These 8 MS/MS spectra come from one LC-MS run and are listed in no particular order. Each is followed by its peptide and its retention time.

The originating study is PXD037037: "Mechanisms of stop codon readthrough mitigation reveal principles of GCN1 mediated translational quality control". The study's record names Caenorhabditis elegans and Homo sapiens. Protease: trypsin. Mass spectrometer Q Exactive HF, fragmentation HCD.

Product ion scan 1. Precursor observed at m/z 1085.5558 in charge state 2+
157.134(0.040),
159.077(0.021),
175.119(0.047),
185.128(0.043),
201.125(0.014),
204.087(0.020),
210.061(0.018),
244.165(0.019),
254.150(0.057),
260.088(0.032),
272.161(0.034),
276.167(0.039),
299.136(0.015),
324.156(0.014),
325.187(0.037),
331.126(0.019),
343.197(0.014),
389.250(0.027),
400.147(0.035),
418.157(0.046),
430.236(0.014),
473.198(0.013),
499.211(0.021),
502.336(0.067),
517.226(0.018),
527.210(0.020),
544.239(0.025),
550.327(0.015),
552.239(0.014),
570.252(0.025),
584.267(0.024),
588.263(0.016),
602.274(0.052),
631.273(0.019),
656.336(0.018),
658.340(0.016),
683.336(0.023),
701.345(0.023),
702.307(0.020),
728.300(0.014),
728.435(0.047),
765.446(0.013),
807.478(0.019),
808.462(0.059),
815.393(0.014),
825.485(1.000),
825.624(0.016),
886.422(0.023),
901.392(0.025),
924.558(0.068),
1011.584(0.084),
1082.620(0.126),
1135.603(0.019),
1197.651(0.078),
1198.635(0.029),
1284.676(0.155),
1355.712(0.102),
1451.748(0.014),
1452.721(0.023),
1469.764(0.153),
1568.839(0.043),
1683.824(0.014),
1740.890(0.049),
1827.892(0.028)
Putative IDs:
#1 ALSASGDVNASDASVPPELLTR - 99%
Marked peaks: {"y(7)": 825.485, "y(12)": 1284.676, "y(14)": 1469.764, "y(10)": 1082.620, "y(13)": 1355.712, "y(9)": 1011.584, "y(11)": 1197.651, "y(8)": 924.558, "y(4)": 502.336, "y(7)-17": 808.462, "b(3)-18": 254.150, "b(7)": 602.274, "y(17)": 1740.890, "y(6)": 728.435, "y(1)": 175.119, "y(15)": 1568.839, "b(2)": 185.128, "a(2)": 157.134, "y(2)": 276.167, "b(4)-18": 325.187, "b(3)": 272.161, "SGD internal": 260.088, "y(18)": 1827.892, "y(3)": 389.250, "b(7)-18": 584.267, "y(14)-17": 1452.721, "b(8)": 701.345, "b(8)-18": 683.336, "b(10)": 886.422, "SA internal": 159.077, "a(3)": 244.165, "ASGD internal": 331.126, "y(7)-18": 807.478, "PPELL internal": 550.327, "y(16)": 1683.824, "b(5)": 430.236, "PPE internal": 324.156, "y(14)-18": 1451.748, "b(9)": 815.393, "LS internal": 201.125, "b(4)": 343.197}
Recorded at 120.1 min

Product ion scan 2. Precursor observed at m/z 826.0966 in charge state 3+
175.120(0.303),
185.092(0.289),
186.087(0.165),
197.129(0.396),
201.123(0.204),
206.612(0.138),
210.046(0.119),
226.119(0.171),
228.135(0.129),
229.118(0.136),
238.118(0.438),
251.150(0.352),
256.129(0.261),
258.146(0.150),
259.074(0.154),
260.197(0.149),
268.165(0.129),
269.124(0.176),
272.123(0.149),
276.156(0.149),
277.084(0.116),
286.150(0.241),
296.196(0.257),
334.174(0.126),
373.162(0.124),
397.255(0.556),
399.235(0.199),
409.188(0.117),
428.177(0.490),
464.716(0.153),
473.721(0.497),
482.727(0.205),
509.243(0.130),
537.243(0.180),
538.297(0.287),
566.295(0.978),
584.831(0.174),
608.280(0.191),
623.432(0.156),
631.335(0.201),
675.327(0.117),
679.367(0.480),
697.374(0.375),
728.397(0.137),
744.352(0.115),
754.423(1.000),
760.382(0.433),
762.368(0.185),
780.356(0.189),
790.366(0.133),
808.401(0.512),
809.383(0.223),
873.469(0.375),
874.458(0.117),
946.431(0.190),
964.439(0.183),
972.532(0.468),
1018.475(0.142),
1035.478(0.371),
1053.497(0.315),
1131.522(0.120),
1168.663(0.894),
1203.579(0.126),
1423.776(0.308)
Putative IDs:
#1 EAAHQAATTTAPSAPVVIEQQVEK - 99%
Marked peaks: {"y(10)": 1168.663, "y(8)": 972.532, "APS-18 internal": 238.118, "y(6)": 760.382, "y(7)": 873.469, "b(11)-18": 1035.478, "b(11)": 1053.497, "y(13)": 1423.776, "APS internal": 256.129, "PVV internal": 296.196, "b(10)-18^2": 482.727, "y(5)": 631.335, "b(6)": 608.280, "b(8)": 780.356, "b(10)-18": 964.439, "b(5)": 537.243, "b(5)^2": 269.124, "y(10)^2": 584.831, "y(2)-18": 258.146, "b(3)": 272.123, "y(2)": 276.156, "a(5)": 509.243, "APV internal": 268.165, "b(4)": 409.188, "b(16)-17^2": 744.352}
Recorded at 90.3 min

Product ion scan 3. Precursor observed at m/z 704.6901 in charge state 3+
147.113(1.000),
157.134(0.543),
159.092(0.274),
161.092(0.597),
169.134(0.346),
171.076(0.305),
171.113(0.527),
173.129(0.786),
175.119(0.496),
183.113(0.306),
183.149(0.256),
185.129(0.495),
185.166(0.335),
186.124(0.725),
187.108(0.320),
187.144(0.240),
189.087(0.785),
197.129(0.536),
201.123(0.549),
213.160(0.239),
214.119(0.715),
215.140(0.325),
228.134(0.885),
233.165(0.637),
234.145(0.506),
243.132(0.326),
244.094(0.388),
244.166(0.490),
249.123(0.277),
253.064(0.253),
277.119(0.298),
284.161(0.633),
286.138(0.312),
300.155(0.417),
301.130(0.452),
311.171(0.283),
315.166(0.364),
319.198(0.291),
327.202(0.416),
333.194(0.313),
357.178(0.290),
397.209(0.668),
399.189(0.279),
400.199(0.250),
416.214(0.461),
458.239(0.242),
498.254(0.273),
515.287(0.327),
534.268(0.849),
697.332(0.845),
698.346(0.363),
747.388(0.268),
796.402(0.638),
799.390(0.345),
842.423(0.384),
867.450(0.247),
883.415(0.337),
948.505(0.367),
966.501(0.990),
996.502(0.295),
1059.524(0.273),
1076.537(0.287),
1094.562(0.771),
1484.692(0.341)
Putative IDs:
#1 TSINVLGDAM[+15.9949]GAGIVYHYSK - 99%
Marked peaks: {"y(1)": 147.113, "y(8)": 966.501, "y(4)": 534.268, "y(5)": 697.332, "b(2)": 189.087, "y(10)": 1094.562, "y(3)": 397.209, "y(6)": 796.402, "b(3)-18": 284.161, "a(2)": 161.092, "y(2)": 234.145, "b(4)": 416.214, "INV internal": 327.202, "GDA internal": 244.094, "SIN internal": 315.166, "y(15)^2": 799.390, "y(14)": 1484.692, "b(5)": 515.287, "LGD internal": 286.138, "b(2)-18": 171.076, "LGDA internal": 357.178, "b(4)-17": 399.189, "b(5)-17": 498.254, "VYH internal": 400.199}
Recorded at 118.5 min

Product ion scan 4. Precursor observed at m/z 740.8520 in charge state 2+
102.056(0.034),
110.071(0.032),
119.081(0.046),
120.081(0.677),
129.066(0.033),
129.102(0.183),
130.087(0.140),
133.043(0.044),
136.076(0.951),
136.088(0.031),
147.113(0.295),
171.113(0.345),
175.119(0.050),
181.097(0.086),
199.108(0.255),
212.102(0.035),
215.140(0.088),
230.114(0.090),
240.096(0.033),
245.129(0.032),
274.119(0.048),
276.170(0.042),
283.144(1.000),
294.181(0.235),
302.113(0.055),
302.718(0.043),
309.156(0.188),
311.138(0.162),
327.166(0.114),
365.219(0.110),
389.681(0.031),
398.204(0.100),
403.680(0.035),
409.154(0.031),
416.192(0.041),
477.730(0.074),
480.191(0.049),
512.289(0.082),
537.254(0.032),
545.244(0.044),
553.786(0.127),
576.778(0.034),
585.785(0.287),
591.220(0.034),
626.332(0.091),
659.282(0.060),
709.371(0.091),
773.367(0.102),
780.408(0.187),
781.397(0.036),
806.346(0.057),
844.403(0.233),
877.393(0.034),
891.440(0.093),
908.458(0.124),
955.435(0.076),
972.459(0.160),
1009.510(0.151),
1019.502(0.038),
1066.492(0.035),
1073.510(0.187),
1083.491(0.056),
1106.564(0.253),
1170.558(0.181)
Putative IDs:
#1 YFPTQAM[+15.9949]NFAFK - 99%
Marked peaks: {"a(2)": 283.144, "imm Y": 136.076, "imm F": 120.081, "PT-28 internal": 171.113, "y(1)": 147.113, "y(10)^2": 585.785, "PT internal": 199.108, "y(10)-64": 1106.564, "y(2)": 294.181, "y(7)": 844.403, "PTQ-18 internal": 309.156, "y(9)": 1073.510, "y(7)-64": 780.408, "y(1)-18": 129.102, "y(10)": 1170.558, "b(2)": 311.138, "y(8)": 972.459, "y(9)-64": 1009.510, "y(1)-17": 130.087, "y(10)-64^2": 553.786, "y(8)-64": 908.458, "PTQ internal": 327.166, "y(3)": 365.219, "y(6)": 773.367, "PTQA internal": 398.204, "y(5)": 626.332, "y(6)-64": 709.371, "TQ internal": 230.114, "PT-18 internal": 181.097, "y(4)": 512.289, "y(8)-17": 955.435, "PTQAM[+15.9949]N internal": 659.282, "AM[+15.9949]NF internal": 480.191, "PTQAM[+15.9949] internal": 545.244, "y(2)-18": 276.170, "TQ-18 internal": 212.102, "y(10)-18^2": 576.778, "y(9)^2": 537.254, "FP internal": 245.129, "M[+15.9949]NF internal": 409.154}
Recorded at 114.5 min

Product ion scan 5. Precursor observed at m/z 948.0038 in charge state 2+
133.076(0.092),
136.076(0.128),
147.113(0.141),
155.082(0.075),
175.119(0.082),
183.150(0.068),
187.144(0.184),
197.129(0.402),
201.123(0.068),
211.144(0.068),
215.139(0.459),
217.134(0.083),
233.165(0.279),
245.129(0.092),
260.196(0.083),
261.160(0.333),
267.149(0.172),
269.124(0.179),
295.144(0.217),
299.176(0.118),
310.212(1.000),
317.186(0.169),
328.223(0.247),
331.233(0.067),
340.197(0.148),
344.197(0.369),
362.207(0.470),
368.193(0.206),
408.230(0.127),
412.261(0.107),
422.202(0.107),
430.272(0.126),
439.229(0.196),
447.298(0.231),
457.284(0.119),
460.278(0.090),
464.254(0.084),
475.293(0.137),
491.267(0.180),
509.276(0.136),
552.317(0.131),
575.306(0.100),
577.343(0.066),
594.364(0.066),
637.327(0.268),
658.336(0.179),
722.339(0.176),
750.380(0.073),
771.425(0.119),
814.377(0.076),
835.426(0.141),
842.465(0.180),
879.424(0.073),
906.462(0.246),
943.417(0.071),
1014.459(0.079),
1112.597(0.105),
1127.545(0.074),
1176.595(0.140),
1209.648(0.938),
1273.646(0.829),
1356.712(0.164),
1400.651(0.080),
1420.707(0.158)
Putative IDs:
#1 LTLFFPGNVAIM[+15.9949]DEALK - 99%
Marked peaks: {"b(3)-18": 310.212, "y(12)-64": 1209.648, "y(12)": 1273.646, "TLF internal": 362.207, "b(2)": 215.139, "b(2)-18": 197.129, "TLF-18 internal": 344.197, "LF internal": 261.160, "LF-28 internal": 233.165, "y(12)^2": 637.327, "b(3)": 328.223, "y(8)": 906.462, "a(4)": 447.298, "FF internal": 295.144, "PGNV internal": 368.193, "PGNVA internal": 439.229, "a(2)": 187.144, "y(8)-64": 842.465, "PGN internal": 269.124, "y(6)-64": 658.336, "y(6)": 722.339, "FF-28 internal": 267.149, "y(13)-64": 1356.712, "y(13)": 1420.707, "y(1)": 147.113, "y(7)": 835.426, "y(11)": 1176.595, "b(4)": 475.293, "TLFF internal": 509.276, "PGNVAI internal": 552.317, "LFF internal": 408.230, "b(4)-18": 457.284, "y(7)-64": 771.425, "y(11)-64": 1112.597, "y(5)": 575.306, "FP internal": 245.129, "y(4)": 460.278, "FP-28 internal": 217.134, "y(2)": 260.196, "PG internal": 155.082, "y(3)": 331.233}
Recorded at 142.7 min

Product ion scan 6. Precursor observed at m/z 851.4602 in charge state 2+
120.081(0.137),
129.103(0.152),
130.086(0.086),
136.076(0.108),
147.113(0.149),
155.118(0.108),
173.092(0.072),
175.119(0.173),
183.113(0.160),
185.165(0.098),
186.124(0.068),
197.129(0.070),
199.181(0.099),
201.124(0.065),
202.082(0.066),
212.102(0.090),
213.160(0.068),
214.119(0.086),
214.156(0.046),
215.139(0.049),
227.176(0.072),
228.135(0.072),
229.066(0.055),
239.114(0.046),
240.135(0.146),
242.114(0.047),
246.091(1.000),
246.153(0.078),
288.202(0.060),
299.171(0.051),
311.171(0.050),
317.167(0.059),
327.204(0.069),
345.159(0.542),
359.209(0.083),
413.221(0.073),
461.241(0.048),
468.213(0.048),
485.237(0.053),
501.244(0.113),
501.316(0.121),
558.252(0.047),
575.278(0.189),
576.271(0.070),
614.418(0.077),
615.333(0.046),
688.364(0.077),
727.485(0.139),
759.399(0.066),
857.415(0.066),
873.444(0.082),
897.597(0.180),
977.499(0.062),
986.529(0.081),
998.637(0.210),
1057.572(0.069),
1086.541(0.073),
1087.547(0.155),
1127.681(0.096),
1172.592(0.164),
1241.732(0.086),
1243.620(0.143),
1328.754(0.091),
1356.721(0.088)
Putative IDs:
#1 ATSNSNETGLLINVIR - 99%
Marked peaks: {"y(9)": 998.637, "y(8)": 897.597, "y(1)": 175.119, "y(6)": 727.485, "y(4)": 501.316, "y(10)": 1127.681, "y(12)": 1328.754, "y(11)": 1241.732, "b(2)": 173.092, "y(2)": 288.202, "b(3)-18": 242.114}
Recorded at 131.9 min

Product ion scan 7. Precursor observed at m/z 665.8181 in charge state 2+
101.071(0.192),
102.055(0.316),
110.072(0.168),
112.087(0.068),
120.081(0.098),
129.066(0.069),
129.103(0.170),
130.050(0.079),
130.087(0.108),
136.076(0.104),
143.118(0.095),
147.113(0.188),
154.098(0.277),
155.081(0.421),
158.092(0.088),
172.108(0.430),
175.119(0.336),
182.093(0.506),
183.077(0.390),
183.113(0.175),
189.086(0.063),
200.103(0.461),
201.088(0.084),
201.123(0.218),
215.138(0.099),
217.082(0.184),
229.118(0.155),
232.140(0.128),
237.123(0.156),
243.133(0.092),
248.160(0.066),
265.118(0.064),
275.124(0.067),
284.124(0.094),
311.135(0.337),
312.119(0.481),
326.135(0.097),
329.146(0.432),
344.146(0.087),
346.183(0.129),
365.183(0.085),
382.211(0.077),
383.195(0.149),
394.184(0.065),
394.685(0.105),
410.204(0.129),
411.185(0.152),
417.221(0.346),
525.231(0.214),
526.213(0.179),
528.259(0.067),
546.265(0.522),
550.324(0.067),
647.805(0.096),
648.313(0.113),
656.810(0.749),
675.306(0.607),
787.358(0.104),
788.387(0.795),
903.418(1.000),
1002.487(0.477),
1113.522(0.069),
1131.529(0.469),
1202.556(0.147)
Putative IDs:
#1 QAEVDLEEANGR - 99%
Marked peaks: {"y(8)": 903.418, "y(7)": 788.387, "precursor-18^2": 656.810, "y(6)": 675.306, "y(5)": 546.265, "b(2)-18": 182.093, "b(3)-17": 312.119, "y(9)": 1002.487, "y(10)": 1131.529, "b(2)": 200.103, "b(3)": 329.146, "a(2)": 172.108, "b(2)-17": 183.077, "y(4)": 417.221, "b(3)-18": 311.135, "y(1)": 175.119, "imm E": 102.055, "EV-28 internal": 201.123, "b(5)-18": 525.231, "a(1)": 101.071, "b(5)-17": 526.213, "EV internal": 229.118, "b(4)-17": 411.185, "y(11)": 1202.556, "b(4)-18": 410.204, "y(3)": 346.183, "y(2)": 232.140, "LE-28 internal": 215.138, "EVD-18 internal": 326.135, "LE internal": 243.133, "y(1)-17": 158.092, "EVD internal": 344.146, "AE internal": 201.088, "y(10)-18": 1113.522, "imm R-17": 112.087, "y(5)-18": 528.259}
Recorded at 50.1 min

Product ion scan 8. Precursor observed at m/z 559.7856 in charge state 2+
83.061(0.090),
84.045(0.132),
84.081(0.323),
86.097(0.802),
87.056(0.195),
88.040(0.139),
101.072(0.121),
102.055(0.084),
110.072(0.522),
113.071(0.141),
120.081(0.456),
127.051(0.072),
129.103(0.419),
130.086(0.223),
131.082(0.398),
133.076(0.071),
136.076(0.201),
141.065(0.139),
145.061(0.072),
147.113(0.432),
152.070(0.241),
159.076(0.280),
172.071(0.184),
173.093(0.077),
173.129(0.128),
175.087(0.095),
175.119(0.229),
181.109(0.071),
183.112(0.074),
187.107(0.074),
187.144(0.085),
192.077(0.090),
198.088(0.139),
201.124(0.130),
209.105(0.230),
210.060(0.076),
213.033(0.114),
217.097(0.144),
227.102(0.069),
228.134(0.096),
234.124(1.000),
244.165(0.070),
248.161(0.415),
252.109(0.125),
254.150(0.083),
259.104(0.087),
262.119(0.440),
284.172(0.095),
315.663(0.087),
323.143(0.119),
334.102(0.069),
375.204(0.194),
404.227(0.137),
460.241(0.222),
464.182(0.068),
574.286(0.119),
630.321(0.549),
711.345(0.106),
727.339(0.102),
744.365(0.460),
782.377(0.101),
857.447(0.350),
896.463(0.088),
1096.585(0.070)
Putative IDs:
#1 NFINPETQR - 99%
Marked peaks: {"a(2)": 234.124, "imm L/I": 86.097, "y(5)": 630.321, "y(6)": 744.365, "imm F": 120.081, "b(2)": 262.119, "y(7)": 857.447, "y(1)": 175.119, "a(1)": 87.056, "b(3)": 375.204, "y(3)": 404.227, "imm E-18": 84.045, "imm Q": 101.072, "y(6)-17": 727.339, "y(5)^2": 315.663, "imm E": 102.055}
Recorded at 54.1 min